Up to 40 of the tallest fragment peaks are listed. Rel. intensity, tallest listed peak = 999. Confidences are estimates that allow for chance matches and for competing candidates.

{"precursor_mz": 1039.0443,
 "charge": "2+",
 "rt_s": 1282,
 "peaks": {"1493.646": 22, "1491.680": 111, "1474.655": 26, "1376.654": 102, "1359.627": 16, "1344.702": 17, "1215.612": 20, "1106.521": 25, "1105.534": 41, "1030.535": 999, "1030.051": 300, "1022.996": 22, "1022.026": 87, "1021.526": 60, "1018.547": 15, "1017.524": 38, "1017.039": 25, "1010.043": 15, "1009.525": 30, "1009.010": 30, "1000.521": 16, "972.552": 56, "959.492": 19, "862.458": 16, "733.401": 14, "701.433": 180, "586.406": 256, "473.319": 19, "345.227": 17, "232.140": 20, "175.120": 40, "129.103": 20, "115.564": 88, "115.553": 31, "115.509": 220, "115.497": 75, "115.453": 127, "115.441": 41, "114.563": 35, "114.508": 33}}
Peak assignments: 175.120 = y(1), 232.140 = y(2), 345.227 = y(3), 473.319 = y(4), 586.406 = y(5), 701.433 = y(6), 733.401 = b(6), 972.552 = y(9), 1030.535 = parent-NH3(2+), 1105.534 = b(9), 1359.627 = b(12)-NH3, 1376.654 = b(12), 1474.655 = b(13)-NH3, 1491.680 = b(13)
Call: QYATIRENEGVDDIKLGR, probability 0.99
PTMs: none
Share of listed intensity explained: 57%
Species: Nitratidesulfovibrio vulgaris
Neutral mass: 2076.074 Da

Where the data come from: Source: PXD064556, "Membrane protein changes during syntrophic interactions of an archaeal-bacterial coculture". The study covers Nitratidesulfovibrio vulgaris str. Hildenborough and Methanococcus maripaludis S2. Sample conditions: material: whole cells; medium: CCMA medium, anaerobic, 37 °C; time: stationary phase. Enzyme: trypsin. The mass spectrometer used was Orbitrap Exploris 480, with HCD as the fragmentation method.